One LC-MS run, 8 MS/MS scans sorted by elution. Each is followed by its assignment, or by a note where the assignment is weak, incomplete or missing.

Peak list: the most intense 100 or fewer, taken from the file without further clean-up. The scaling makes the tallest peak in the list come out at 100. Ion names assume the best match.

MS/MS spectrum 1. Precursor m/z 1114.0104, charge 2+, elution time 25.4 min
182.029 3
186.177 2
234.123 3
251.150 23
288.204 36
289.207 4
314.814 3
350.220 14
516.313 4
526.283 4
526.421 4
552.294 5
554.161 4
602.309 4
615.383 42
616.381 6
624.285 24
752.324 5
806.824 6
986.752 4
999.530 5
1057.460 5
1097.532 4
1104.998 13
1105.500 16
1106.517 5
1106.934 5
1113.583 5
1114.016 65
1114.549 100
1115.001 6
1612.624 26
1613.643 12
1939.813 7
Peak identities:
  1114.02 parent^2+
  615.38 y5
  288.20 y2
  1612.62 b14
  624.29 b5
  251.15 b2
  1105.50 parent-H2O^2+ isotope
  350.22 b3
  1105.00 parent-H2O^2+
  1939.81 b17
  806.82 b14^2+
  1057.46 y18^2+
  289.21 y2 isotope
  516.31 y4
Ranking:
* LHVHDENNEC(+57.02)GIGDVVEIR plus a sodium ion in place of a proton (+21.982 Da), site not determined (confidence 40%)
Observed mass: 2226.006 Da

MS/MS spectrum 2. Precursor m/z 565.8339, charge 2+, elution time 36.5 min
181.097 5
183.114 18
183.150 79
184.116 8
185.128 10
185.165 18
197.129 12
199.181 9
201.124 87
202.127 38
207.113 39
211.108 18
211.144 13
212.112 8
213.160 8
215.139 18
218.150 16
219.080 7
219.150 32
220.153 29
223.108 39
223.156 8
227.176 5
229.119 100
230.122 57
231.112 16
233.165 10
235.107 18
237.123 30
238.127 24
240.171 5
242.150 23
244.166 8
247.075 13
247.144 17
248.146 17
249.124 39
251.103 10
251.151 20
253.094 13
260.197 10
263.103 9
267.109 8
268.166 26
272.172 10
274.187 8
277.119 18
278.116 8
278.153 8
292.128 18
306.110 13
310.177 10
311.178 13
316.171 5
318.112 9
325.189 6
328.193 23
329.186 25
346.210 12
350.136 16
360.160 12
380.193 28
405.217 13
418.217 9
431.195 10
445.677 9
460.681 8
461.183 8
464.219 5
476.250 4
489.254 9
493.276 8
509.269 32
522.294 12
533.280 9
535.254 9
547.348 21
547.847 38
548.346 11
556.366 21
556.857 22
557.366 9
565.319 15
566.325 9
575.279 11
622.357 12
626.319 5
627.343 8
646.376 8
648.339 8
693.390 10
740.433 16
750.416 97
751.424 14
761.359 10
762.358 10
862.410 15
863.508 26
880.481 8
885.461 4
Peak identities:
  750.42 y7
  201.12 y2-NH3
  509.27 y4
  268.17 b3
  863.51 y8
  329.19 y3-NH3
  242.15 internal-IGA
  218.15 y2
  751.42 y7 isotope
  405.22 internal-IYQ
  622.36 y5
  346.21 y3
  693.39 y6
  325.19 internal-GPIG
  240.17 a3
  476.25 internal-AIYQ
Ranking:
* LGPIGAIYQAK (confidence 99%)
Mass error: +3.3 ppm
Intensity explained: 23%
Backbone bonds with an ion: 7 of 10
Observed mass: 1129.653 Da
Cleavage: one end was not made by the enzyme

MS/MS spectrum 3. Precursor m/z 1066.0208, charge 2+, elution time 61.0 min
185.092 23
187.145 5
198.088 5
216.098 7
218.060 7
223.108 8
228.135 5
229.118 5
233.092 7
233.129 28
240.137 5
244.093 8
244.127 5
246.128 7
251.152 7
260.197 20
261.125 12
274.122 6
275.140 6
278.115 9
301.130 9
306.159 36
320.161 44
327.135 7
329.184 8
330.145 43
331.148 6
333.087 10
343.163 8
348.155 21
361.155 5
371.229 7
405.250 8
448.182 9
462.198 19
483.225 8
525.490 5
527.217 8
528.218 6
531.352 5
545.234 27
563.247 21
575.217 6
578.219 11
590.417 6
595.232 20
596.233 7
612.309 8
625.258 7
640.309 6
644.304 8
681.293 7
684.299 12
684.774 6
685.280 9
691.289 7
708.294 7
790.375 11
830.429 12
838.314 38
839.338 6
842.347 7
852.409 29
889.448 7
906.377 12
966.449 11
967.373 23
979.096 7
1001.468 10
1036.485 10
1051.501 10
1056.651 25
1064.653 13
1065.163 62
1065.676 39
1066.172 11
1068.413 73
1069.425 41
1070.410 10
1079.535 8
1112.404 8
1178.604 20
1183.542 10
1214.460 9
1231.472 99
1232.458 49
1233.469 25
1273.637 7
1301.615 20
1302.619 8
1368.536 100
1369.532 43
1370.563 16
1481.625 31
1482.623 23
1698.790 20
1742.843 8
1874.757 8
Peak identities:
  320.16 b3
  852.41 y7
  1178.60 y10
  260.20 y2
  1698.79 y14
  790.38 b7
  966.45 y8
  644.30 b6-H2O
  1079.54 y9
  371.23 y3-H2O
Ranking:
* VGYINDQYVLNPTQDELK + a sodium ion in place of a proton (+21.982 Da) (site open) (confidence 40%)
Observed mass: 2130.027 Da

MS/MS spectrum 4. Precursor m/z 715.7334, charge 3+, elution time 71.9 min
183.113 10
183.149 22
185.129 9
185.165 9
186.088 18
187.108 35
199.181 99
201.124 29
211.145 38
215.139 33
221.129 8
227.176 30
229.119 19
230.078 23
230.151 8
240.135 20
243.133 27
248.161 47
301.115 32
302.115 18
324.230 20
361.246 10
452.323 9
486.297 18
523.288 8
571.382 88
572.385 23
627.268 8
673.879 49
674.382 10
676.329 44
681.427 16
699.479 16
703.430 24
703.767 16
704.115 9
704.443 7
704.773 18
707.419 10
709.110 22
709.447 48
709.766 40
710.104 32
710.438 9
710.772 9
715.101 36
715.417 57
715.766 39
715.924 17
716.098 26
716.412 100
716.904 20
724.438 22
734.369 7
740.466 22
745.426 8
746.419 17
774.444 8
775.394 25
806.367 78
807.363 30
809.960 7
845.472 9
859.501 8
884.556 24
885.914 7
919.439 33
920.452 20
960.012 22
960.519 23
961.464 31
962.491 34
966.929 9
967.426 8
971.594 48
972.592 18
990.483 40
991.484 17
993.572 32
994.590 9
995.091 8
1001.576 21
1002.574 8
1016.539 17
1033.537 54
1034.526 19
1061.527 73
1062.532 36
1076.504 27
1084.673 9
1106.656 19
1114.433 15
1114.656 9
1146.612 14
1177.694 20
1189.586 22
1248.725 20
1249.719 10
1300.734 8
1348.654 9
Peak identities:
  199.18 a2
  571.38 y5
  806.37 b8
  1061.53 b11
  971.59 y9
  248.16 y2
  990.48 b10
  1062.53 b11 isotope
  962.49 a10
  919.44 b9
  301.12 internal-DNA
  227.18 b2
  884.56 y8
  572.39 y5 isotope
  960.52 y19^2+ isotope
  960.01 y19^2+
  324.23 internal-PLI
  486.30 y9^2+
  972.59 y9 isotope
  991.48 b10 isotope
  699.48 y6
  361.25 y3
  452.32 internal-KPLI
  845.47 y17^2+
  1084.67 y10
  230.15 y2-H2O
  774.44 y15^2+
  809.96 y16^2+
Ranking:
* LLDNAAADLAAISGQKPLITK, carrying a sodium ion in place of a proton (+21.982 Da) at an undetermined site (confidence 90%)
Observed mass: 2144.178 Da

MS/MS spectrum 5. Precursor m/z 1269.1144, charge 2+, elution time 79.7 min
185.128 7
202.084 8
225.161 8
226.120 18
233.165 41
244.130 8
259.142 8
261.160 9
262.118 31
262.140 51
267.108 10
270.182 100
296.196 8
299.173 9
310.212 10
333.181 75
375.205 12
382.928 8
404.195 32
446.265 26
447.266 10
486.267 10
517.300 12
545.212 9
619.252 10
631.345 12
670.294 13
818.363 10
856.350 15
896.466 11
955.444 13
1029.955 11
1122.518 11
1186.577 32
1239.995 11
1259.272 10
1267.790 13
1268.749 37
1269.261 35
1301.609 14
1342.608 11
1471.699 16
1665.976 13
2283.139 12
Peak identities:
  270.18 b3
  333.18 y3
  262.14 y2
  233.17 internal-LF-CO
  404.20 internal-AAFN
  1186.58 y11
  262.12 internal-FN
  446.27 y4
  1471.70 y14
  1301.61 y12
  517.30 y5
  631.35 y6
  375.21 internal-LFN
  1122.52 b11
  447.27 y4 isotope
  267.11 internal-HE
  299.17 internal-NAI
  261.16 internal-LF
  202.08 internal-NS
  244.13 y2-H2O
  185.13 internal-AI
Ranking:
* GVLFNSGEFNGLDHEAAFNAIADK as its M+1 isotope (confidence 90%)
Intensity explained: 63%
Backbone bonds with an ion: 10 of 23
Observed mass: 2536.214 Da (M+1 peak)

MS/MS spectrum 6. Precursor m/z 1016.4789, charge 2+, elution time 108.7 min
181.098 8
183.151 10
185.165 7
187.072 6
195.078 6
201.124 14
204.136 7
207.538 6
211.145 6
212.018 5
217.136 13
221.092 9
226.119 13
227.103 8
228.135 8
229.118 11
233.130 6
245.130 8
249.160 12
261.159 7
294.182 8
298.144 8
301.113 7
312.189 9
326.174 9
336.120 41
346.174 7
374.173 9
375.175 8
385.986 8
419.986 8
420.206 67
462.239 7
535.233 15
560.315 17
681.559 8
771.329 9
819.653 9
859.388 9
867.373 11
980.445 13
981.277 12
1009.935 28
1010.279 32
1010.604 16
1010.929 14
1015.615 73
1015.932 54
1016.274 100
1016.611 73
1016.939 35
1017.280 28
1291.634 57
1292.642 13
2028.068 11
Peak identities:
  420.21 y3
  1291.63 y11
  336.12 b3
  535.23 y4
  980.45 y8
  1292.64 y11 isotope
  867.37 y7
  312.19 internal-PTI
  294.18 internal-PTI-H2O
  301.11 internal-GQN(+0.98)
Ranking:
* DGYYLEPTILFGQN(+0.98)NMR (confidence 70%)
Observed mass: 2030.943 Da

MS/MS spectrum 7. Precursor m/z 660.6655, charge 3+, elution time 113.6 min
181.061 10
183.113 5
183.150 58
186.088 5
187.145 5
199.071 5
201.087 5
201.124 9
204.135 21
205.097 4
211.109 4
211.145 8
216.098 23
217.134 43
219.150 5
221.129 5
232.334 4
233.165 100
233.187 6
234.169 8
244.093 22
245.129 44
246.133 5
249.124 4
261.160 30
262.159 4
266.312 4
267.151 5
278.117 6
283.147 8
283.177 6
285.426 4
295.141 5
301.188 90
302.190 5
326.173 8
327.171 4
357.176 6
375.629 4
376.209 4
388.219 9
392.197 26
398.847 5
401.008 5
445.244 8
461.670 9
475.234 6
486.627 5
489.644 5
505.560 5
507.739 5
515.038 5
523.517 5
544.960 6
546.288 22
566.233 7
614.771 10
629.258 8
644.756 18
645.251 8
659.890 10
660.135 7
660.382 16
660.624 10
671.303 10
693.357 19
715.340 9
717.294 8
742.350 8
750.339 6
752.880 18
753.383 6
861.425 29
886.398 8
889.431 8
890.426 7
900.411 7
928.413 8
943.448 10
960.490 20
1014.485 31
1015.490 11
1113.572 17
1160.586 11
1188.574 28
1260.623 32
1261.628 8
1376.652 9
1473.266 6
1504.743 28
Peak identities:
  233.17 a2
  301.19 y3
  245.13 internal-PF
  217.13 internal-PF-CO
  1260.62 y12
  1014.49 y10
  261.16 b2
  1188.57 b10
  1504.74 y14
  392.20 internal-PFF
  216.10 internal-SQ
  546.29 y6
  204.14 y2
  693.36 y7
  752.88 y14^2+
  1015.49 y10 isotope
  943.45 y9
  388.22 y4
  201.12 internal-LS
  234.17 a2 isotope
  1261.63 y12 isotope
  445.24 y5
  283.18 y3-H2O
  753.38 y14^2+ isotope
  183.11 internal-LS-H2O
  221.13 internal-FT-CO
  246.13 internal-PF isotope
  302.19 y3 isotope
  249.12 internal-FT
Ranking:
* FLSQPFFVAEVFTGSPGK plus a sodium ion in place of a proton (+21.982 Da), site not determined (confidence 90%)
Observed mass: 1978.975 Da

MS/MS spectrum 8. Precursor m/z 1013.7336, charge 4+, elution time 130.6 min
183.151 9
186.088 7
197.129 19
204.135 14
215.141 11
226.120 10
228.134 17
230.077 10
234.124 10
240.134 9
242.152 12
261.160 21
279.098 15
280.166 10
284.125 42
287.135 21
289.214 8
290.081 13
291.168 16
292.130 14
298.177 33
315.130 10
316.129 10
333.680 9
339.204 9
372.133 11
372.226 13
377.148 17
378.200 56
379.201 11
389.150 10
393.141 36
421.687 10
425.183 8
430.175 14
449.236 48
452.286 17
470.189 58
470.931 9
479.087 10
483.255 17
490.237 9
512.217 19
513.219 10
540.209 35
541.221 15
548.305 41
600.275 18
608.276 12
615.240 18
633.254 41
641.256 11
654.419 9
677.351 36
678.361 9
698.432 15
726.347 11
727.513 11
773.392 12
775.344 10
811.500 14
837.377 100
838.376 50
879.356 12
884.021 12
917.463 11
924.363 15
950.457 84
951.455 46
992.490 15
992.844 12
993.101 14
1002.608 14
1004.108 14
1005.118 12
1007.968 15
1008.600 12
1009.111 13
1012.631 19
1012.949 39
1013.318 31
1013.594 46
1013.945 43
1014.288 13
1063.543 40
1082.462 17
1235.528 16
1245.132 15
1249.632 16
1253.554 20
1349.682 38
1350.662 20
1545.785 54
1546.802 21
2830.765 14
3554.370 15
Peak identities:
  837.38 y8
  950.46 y9
  470.19 internal-PADGE
  378.20 y4
  1545.79 y15
  838.38 y8 isotope
  449.24 y5
  951.46 y9 isotope
  284.13 internal-PAD
  548.31 y6
  633.25 internal-PADGEY
  1063.54 y10
  1349.68 y13
  677.35 y7
  393.14 b3
  540.21 b4
  298.18 internal-TPV
  287.14 internal-TGQ
  1546.80 y15 isotope
  261.16 internal-FI
  1350.66 y25^2+
  197.13 internal-PV
  512.22 a4
  483.26 internal-PVTGQ
  377.15 internal-DNF
  1082.46 b9
  228.13 internal-NL
  1235.53 b11-NH3
  291.17 y3
  279.10 b2
  430.18 internal-GGEW
  204.14 y2
  292.13 internal-YQ
  290.08 internal-C(+57.02)E
  879.36 b8-NH3
  773.39 y15^2+
  242.15 internal-QL
  215.14 internal-LT
  379.20 y4 isotope
  389.15 internal-C(+57.02)EV
  316.13 internal-EW
  513.22 a4 isotope
  280.17 internal-TPV-H2O
  230.08 internal-DN
  339.20 internal-VAPA
  240.13 internal-APA
  186.09 internal-GQ
Ranking:
* YDNFIGGEWVAPADGEYYQNLTPVTGQLLC(+57.02)EVASSGK as its M+3 isotope (confidence 85%)
Intensity explained: 63%
Backbone bonds with an ion: 16 of 36
Observed mass: 4050.905 Da (M+3 peak)

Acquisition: Urea denaturation, TCEP reduction, chloroacetamide alkylation, LysC and trypsin digestion, C18 stage-tip desalting; nanoLC (C18, 120 min gradient) on Q Exactive, DDA, HCD. Sample conditions: organism: Escherichia coli prey with Bdellovibrio bacteriovorus predator; strain: B. bacteriovorus HD100 Δbd0875 on E. coli S17-1; material: empty bdelloplasts enriched by Percoll gradient; genotype: predator deletion of bd0875 (MIDAS adhesin). Enzyme: trypsin. Data were collected with HCD fragmentation on Q Exactive.